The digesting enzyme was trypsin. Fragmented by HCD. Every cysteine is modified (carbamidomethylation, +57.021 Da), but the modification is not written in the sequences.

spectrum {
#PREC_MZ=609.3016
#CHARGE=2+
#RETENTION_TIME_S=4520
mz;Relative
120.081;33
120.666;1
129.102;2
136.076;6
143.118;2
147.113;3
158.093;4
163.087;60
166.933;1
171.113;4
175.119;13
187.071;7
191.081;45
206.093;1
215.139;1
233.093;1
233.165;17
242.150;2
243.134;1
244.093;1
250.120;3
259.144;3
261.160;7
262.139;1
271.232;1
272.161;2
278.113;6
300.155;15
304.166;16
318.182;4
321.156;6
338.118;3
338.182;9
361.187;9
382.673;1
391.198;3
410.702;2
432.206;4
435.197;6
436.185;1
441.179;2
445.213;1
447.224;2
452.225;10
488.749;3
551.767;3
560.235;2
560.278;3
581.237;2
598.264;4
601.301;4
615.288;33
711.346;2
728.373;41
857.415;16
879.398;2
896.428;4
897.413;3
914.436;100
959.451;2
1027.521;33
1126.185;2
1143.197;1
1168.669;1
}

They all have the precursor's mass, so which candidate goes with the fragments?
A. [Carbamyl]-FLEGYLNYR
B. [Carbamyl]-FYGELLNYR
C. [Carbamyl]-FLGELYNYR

(C)
Matched b and y ions by option: 8 for A, 5 for B and 11 for C.

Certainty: confident
Labelled peaks: {"120.08": "imm. F", "136.08": "imm. Y", "143.12": "internal-LG-CO", "158.09": "y1-NH3", "163.09": "a1", "171.11": "internal-LG", "175.12": "y1", "187.07": "internal-GE", "191.08": "b1", "215.14": "internal-EL-CO", "243.13": "internal-EL", "250.12": "internal-YN-CO", "278.11": "internal-YN", "300.16": "internal-LGE", "304.17": "b2", "321.16": "y2-NH3", "338.18": "y2", "361.19": "b3", "391.20": "internal-LYN", "435.20": "y3-NH3", "441.18": "internal-YNY", "452.23": "y3", "598.26": "y4-NH3", "615.29": "y4", "711.35": "y5-NH3", "728.37": "y5", "857.42": "y6", "896.43": "y7-H2O", "897.41": "y7-NH3", "914.44": "y7", "1027.52": "y8"}